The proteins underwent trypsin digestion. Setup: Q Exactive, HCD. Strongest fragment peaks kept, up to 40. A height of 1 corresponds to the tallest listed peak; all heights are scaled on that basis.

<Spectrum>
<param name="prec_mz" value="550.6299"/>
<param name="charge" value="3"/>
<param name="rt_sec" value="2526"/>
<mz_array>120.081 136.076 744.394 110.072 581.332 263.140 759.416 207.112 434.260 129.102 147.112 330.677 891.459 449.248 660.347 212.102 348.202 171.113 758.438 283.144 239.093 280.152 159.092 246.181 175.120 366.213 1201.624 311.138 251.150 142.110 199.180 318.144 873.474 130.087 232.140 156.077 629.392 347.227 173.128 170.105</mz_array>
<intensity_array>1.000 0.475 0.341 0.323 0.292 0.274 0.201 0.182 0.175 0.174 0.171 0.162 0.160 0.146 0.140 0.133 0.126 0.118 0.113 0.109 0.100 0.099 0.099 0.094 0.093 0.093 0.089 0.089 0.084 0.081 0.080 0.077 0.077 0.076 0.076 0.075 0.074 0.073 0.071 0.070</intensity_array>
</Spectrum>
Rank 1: TPIHPNVFYFSTVK (0.99)
Chemical formula: C80H116N18O20; Calculated monoisotopic mass: 1648.8613 Da; Intensity explained: 73%; Neutral mass: 1648.868 Da
Peak identities: 120.08 [imm(F)] | 136.08 [imm(Y)] | 744.39 [y6] | 110.07 [imm(H)] | 581.33 [y5] | 759.42 [b7] | 434.26 [y4] | 129.10 [y1-H2O] | 147.11 [y1] | 330.68 [b6 2+] | 891.46 [y7] | 449.25 [b4] | 660.35 [b6] | 212.10 [int PN] | 348.20 [int PIH] | 171.11 [a2] | 283.14 [int FY-CO] | 246.18 [y2] | 1201.62 [y10] | 311.14 [int FY] | 251.15 [int IH] | 130.09 [y1-NH3] | 347.23 [y3]